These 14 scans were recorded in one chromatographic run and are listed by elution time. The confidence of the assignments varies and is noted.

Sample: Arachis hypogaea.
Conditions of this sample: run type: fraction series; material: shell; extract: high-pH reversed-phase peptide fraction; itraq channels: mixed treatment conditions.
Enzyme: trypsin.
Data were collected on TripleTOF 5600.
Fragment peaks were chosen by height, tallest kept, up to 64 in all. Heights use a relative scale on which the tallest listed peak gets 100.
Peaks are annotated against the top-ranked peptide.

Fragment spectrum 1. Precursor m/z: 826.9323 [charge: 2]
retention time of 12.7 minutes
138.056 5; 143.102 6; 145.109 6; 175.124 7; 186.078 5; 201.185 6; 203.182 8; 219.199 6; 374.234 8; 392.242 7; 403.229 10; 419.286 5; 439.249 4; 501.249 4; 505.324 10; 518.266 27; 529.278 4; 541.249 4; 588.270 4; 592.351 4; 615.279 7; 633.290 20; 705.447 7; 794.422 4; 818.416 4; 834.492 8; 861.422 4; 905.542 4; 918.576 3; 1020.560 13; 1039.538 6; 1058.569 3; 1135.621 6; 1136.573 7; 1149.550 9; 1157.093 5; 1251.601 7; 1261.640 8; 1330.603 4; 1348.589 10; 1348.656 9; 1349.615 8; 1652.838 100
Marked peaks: {"392.24": "b1", "403.23": "y3", "505.32": "b2", "518.27": "y4", "592.35": "b3", "615.28": "y5-18", "633.29": "y5", "705.45": "b4", "818.42": "p-17(2+)", "834.49": "b5", "905.54": "b6", "1020.56": "b7", "1652.84": "p"}
Hits:
1. (itraq8)-SISIEADN(deam)DVER - 70%
2. (itraq8)-SISIEADNDVER at M+1 - 20%

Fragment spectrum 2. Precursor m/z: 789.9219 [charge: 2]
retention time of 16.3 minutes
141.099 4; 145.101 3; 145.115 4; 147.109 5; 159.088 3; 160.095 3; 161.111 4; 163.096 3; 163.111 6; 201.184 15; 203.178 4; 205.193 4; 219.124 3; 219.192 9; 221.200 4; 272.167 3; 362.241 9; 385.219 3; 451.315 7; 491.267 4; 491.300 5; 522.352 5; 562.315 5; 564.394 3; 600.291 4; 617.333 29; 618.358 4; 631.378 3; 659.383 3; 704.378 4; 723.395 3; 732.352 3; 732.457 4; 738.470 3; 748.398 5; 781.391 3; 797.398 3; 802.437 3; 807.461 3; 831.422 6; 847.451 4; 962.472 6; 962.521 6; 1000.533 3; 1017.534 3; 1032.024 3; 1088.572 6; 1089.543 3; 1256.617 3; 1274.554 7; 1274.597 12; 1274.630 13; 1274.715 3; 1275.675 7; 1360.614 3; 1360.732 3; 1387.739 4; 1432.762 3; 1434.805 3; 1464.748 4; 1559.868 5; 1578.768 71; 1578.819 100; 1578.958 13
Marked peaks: {"159.09": "imm W", "362.24": "b1", "491.27": "b2", "562.32": "b3", "600.29": "y11-18(2+)", "617.33": "y6", "732.35": "y7", "748.40": "b4", "781.39": "p-17(2+)", "831.42": "y8", "847.45": "b5", "962.47": "b6"}
Hits:
1. (itraq8)-GEAWVN(deam)GQSIGR - 55%

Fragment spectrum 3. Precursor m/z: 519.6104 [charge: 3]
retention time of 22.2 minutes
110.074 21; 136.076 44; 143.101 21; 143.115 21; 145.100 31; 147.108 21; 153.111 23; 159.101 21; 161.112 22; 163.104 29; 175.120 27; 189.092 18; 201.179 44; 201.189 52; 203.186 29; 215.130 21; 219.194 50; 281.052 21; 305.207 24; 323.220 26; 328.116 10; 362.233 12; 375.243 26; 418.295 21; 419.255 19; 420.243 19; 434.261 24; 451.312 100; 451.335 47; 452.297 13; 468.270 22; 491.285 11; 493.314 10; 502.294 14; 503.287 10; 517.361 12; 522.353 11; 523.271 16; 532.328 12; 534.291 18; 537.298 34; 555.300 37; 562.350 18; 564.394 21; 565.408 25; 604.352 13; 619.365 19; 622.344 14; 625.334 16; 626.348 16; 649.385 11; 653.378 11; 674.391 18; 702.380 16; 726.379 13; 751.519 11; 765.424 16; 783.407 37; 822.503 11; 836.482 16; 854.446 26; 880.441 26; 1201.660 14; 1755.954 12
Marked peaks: {"136.08": "imm Y", "175.12": "y1", "468.27": "b1", "537.30": "b2-18", "555.30": "b2", "625.33": "y5", "674.39": "a3", "702.38": "b3", "726.38": "y6", "783.41": "y7", "854.45": "y8"}
Hits:
1. (itraq8)-YSFAGTSYSLR at M+1 - 99%
Formula: C64[13C]7H106N17[15N]O21

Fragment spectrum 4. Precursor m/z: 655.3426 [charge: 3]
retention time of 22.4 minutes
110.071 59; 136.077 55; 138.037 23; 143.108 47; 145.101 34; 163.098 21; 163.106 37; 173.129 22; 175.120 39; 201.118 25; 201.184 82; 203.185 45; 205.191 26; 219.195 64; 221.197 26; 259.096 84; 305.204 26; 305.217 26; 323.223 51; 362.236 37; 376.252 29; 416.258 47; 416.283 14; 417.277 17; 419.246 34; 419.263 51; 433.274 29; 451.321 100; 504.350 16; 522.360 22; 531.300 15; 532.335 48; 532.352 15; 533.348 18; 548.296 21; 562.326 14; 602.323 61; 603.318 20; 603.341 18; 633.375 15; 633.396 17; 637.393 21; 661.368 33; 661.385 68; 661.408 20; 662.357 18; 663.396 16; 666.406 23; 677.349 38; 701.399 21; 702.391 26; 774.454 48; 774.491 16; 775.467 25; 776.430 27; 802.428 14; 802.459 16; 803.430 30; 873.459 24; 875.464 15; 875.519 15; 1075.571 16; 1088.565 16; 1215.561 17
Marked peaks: {"175.12": "y1", "362.24": "b1", "416.26": "y3", "419.26": "b2", "504.35": "a3", "532.34": "b3", "602.32": "y5", "661.39": "b4", "701.40": "y6", "774.45": "b5", "802.43": "y7"}
Hits:
1. (itraq8)-GGIELN(deam)DSATVADLQR - 55%
2. (itraq8)-GGIELNDSATVADLQR at M+1 - 35%

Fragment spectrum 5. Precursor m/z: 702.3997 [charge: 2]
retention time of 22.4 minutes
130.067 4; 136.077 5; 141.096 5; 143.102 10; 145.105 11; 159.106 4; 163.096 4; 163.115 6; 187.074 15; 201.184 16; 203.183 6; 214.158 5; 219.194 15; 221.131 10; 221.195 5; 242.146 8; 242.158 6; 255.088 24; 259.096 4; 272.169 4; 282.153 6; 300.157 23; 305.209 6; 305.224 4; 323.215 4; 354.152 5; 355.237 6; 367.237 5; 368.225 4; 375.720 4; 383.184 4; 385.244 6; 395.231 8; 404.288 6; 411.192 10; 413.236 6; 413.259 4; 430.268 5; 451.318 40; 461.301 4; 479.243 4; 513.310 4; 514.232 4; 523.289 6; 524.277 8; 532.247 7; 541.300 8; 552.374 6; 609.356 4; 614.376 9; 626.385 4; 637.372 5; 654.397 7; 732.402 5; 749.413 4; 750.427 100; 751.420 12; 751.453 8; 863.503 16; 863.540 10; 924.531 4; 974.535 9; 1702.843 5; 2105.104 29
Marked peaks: {"187.07": "b2", "300.16": "b3", "305.21": "intact tag", "385.24": "a4", "395.23": "b4-18", "413.24": "b4", "451.32": "y1", "523.29": "b5-18", "524.28": "b5-17", "541.30": "b5", "750.43": "y4", "751.42": "b7", "863.50": "y5", "974.54": "y6-17"}
Hits:
1. EGLLQLPSDK(itraq8) - 99%
Formula: C55[13C]7H106N15[15N]O20
Error: -9.0 ppm

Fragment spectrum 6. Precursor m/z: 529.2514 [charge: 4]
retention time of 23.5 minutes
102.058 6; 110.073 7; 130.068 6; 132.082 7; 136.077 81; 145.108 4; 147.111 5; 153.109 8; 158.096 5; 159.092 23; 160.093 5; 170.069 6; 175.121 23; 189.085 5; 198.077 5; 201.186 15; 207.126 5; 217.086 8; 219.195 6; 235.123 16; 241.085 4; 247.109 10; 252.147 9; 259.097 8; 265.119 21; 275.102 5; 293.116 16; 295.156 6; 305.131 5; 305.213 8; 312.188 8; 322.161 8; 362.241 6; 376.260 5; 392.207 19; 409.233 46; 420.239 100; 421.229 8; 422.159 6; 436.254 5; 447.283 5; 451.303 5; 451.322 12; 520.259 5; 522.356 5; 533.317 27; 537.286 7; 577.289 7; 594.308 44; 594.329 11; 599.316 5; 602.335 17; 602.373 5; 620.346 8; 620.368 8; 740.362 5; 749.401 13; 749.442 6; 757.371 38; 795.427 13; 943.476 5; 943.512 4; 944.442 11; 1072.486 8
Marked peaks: {"110.07": "imm H", "136.08": "imm Y", "159.09": "imm W", "175.12": "y1", "295.16": "y2-17", "305.21": "intact tag", "392.21": "y3-17", "409.23": "y3", "420.24": "b1", "520.26": "y4-17", "533.32": "b2", "537.29": "y4", "577.29": "y5-17", "594.31": "y5", "602.34": "b3-18", "620.35": "b3", "740.36": "y6-17", "749.40": "b4", "757.37": "y6", "1072.49": "y8"}
Hits:
1. (itraq8)-DISEYEEWYGQPHR at M+1 - 99%
Formula: C88[13C]7H133N24[15N]O30

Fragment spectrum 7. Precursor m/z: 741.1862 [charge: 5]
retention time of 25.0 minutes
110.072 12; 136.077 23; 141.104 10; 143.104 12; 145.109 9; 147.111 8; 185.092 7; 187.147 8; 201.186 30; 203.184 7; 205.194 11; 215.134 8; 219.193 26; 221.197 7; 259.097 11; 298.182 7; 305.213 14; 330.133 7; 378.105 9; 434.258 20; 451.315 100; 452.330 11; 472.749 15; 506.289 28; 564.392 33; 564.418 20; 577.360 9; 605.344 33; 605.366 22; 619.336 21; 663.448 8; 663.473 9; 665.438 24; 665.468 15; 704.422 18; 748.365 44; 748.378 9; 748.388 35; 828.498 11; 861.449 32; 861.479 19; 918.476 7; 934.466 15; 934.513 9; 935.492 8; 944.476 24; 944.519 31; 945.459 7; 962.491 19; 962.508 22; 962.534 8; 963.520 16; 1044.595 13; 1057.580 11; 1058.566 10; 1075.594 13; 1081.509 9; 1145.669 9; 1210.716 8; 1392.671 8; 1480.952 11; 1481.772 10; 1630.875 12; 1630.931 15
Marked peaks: {"110.07": "imm H", "136.08": "imm Y", "305.21": "intact tag", "451.32": "y1", "506.29": "b2", "564.39": "y2", "577.36": "a3", "605.37": "b3", "663.47": "y3", "704.42": "b4", "934.47": "b6", "1081.51": "b7", "1630.93": "y12"}
Hits:
1. (itraq8)-SNVVDDM(ox)VNSN(deam)GILYEPGEHPDHVVVIK(itraq8) - 55%
2. (itraq8)-SNVVDDM(ox)VNSNGILYEPGEHPDHVVVIK(itraq8) at M+1 - 25%
3. (itraq8)-SNVVDDM(ox)VN(deam)SNGILYEPGEHPDHVVVIK(itraq8) - 10%

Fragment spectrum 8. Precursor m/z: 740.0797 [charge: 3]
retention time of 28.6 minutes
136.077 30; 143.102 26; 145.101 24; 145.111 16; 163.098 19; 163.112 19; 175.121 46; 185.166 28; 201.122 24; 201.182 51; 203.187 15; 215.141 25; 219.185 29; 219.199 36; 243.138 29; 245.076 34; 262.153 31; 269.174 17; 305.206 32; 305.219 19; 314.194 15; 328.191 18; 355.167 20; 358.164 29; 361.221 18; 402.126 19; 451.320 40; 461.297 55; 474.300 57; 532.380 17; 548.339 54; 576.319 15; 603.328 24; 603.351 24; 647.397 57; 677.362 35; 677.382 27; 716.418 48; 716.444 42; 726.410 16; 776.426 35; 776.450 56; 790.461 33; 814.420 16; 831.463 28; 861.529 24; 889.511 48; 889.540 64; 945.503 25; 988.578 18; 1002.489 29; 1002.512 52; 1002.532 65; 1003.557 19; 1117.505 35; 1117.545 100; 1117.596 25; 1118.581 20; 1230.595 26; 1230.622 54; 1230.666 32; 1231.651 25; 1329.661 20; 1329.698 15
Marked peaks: {"175.12": "y1", "262.15": "y2", "358.16": "int. DEL", "361.22": "y3", "402.13": "int. DGND", "474.30": "y4", "532.38": "b2", "603.35": "y5", "647.40": "b3", "677.38": "int. K(itraq8)DE", "716.42": "y6", "776.45": "b4", "790.46": "int. K(itraq8)DEL", "814.42": "y7-17", "831.46": "y7", "889.54": "b5", "945.50": "y8", "988.58": "b6", "1002.51": "y9", "1117.55": "y10", "1230.62": "y11", "1329.70": "y12"}
Hits:
1. VK(itraq8)DELVLDGNDIELVSR - 99%
Formula: C89[13C]7H164N25[15N]O33
Error: +0.6 ppm

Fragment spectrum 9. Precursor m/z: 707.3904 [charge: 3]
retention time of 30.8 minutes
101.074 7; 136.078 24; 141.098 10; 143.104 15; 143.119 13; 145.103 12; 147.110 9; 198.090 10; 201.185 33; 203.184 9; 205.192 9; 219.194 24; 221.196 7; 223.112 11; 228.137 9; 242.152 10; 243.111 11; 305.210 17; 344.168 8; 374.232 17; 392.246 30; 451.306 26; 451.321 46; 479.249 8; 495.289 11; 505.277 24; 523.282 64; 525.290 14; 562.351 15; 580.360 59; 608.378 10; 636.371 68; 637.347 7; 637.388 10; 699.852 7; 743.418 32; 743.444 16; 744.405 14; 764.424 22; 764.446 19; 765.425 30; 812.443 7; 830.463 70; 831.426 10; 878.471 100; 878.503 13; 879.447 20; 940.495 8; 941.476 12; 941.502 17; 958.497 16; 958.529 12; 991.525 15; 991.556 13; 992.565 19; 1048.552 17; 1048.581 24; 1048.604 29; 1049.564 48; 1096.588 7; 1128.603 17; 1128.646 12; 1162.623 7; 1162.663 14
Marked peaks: {"136.08": "imm Y", "228.14": "int. NL", "242.15": "int. LQ", "243.11": "int. QN", "392.25": "b1", "451.32": "y1", "495.29": "a2", "505.28": "b2-18", "523.28": "b2", "562.35": "y2-18", "580.36": "y2", "608.38": "a3", "636.37": "b3", "743.42": "y3", "764.42": "b4", "765.43": "b4 M+1", "812.44": "y4-18", "830.46": "y4", "878.47": "b5", "940.50": "y5-18", "941.48": "y5-17", "941.50": "y5-18 M+1", "958.53": "y5", "991.56": "b6", "992.57": "b6 M+1", "1048.58": "b7", "1128.60": "y7"}
Hits:
1. (itraq8)-SMLQNLGLQSYEK(itraq8) at M+1 - 55%

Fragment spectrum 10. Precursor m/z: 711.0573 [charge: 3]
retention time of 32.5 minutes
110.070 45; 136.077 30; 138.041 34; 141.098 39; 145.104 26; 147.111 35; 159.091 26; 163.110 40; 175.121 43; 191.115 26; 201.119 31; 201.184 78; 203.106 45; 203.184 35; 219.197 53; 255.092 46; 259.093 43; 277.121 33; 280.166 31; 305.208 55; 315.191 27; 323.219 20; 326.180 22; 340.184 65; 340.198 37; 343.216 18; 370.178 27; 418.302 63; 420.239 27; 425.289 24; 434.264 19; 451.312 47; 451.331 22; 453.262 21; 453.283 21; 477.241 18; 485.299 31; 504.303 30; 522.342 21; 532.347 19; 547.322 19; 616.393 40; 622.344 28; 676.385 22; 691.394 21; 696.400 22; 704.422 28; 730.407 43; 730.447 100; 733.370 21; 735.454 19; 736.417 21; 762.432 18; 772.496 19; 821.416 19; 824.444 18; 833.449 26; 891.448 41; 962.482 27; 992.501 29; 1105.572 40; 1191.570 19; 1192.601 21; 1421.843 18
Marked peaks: {"175.12": "y1", "305.21": "intact tag", "485.30": "b2-18", "616.39": "b3", "730.45": "b4", "733.37": "y7", "891.45": "y9", "962.48": "y10", "1191.57": "y13"}
Hits:
1. (itraq8)-PTINPISAAAASSAALSER - 85%
Formula: C84[13C]7H155N26[15N]O31
Error: -4.1 ppm

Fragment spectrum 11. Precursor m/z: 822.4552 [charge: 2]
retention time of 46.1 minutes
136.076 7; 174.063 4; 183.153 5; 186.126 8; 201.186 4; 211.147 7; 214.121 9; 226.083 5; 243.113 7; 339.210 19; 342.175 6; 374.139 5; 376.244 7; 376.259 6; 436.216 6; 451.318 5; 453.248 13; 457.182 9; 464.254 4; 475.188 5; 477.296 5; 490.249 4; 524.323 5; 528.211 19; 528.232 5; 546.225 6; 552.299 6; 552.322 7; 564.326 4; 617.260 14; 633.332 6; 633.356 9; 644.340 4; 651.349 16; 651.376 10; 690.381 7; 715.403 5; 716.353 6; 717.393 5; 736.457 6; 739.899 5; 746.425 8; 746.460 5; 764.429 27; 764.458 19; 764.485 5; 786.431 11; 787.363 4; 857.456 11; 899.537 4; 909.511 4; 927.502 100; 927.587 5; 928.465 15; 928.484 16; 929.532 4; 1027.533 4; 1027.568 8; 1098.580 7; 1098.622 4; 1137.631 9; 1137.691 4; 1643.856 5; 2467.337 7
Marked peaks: {"136.08": "imm Y", "342.18": "int. QNV", "376.24": "b1", "477.30": "b2", "564.33": "b3", "633.36": "b4-18", "651.35": "b4", "717.39": "y6", "746.43": "b5-18", "764.46": "b5", "909.51": "b6-18", "927.50": "b6", "1137.63": "b8"}
Hits:
1. (itraq8)-ATSSIYPLQNVF - 99%
Formula: C69[13C]7H118N17[15N]O22
Error: +5.2 ppm

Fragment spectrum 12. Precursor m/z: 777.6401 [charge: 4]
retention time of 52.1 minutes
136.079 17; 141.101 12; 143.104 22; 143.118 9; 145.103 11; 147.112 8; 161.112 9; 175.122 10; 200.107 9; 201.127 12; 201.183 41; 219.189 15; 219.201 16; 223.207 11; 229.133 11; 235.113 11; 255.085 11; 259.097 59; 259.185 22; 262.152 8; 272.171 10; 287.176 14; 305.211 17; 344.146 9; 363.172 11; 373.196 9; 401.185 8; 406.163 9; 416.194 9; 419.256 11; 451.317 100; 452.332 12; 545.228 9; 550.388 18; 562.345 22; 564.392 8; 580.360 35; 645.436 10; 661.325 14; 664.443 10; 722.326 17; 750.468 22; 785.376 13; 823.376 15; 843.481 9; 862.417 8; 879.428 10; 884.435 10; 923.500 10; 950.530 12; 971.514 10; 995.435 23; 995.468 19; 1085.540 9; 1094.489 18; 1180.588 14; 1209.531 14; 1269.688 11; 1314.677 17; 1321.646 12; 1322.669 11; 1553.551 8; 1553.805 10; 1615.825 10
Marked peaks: {"305.21": "intact tag", "344.15": "int. IDD", "419.26": "b1", "451.32": "y1", "562.35": "y2-18", "580.36": "y2", "750.47": "y4", "823.38": "b5", "862.42": "b6-18", "950.53": "y6", "995.44": "b7", "1094.49": "b8", "1180.59": "y8", "1321.65": "b10"}
Hits:
1. (itraq8)-NMGN(deam)TGDVNLYAQMIDDAEGLEK(itraq8) - 70%
2. (itraq8)-N(deam)MGNTGDVNLYAQMIDDAEGLEK(itraq8) - 10%

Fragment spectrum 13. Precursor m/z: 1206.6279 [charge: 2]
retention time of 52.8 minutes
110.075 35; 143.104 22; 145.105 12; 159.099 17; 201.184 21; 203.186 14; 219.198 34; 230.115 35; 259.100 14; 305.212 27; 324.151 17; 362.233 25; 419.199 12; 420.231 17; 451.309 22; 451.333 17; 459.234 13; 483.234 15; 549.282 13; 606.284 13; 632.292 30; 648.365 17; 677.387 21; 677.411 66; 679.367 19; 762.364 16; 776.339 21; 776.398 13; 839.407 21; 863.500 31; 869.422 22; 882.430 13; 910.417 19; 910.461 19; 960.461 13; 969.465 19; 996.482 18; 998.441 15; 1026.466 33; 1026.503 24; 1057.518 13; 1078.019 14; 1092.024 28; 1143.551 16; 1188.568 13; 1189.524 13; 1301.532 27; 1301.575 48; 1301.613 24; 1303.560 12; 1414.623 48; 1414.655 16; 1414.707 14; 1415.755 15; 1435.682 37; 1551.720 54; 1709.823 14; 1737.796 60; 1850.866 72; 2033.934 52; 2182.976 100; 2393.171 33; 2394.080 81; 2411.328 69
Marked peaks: {"305.21": "intact tag", "420.23": "b1", "549.28": "b2", "677.41": "y3", "863.50": "y4", "996.48": "b6", "1143.55": "b7", "1415.76": "y8", "1435.68": "b9"}
Hits:
1. (itraq8)-DEVFNSFYQ(deam)LWPEK(itraq8) at M+1 - 60%
2. (itraq8)-DEVFNSFYQLWPEK(itraq8) at M+2 - 5%

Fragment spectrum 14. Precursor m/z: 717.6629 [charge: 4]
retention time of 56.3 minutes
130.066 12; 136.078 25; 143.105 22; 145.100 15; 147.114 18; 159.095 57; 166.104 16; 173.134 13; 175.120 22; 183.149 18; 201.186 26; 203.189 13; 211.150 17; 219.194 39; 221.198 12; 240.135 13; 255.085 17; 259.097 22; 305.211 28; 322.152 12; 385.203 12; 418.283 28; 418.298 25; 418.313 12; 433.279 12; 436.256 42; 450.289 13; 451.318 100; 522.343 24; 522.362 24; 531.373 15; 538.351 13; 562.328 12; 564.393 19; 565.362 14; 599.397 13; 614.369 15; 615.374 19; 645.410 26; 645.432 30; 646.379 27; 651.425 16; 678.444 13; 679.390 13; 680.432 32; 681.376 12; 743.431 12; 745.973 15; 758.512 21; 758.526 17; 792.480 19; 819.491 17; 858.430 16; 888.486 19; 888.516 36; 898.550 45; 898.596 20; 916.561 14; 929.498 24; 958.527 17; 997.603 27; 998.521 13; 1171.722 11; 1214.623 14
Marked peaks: {"136.08": "imm Y", "305.21": "intact tag", "418.30": "b1", "451.32": "y1", "522.36": "y2", "531.37": "b2", "645.43": "b3", "680.43": "y4", "758.51": "b4", "898.55": "b6-18", "916.56": "b6", "958.53": "y6", "1171.72": "b9", "1214.62": "y9"}
Hits:
1. (itraq8)-IINIASVVGLVGNVGQAN(deam)YSAAK(itraq8) - 75%
2. (itraq8)-IINIASVVGLVGNVGQ(deam)ANYSAAK(itraq8) - 5%
3. (itraq8)-IINIASVVGLVGNVGQANYSAAK(itraq8) at M+1 - 5%
4. (itraq8)-IINIASVVGLVGN(deam)VGQANYSAAK(itraq8) - 5%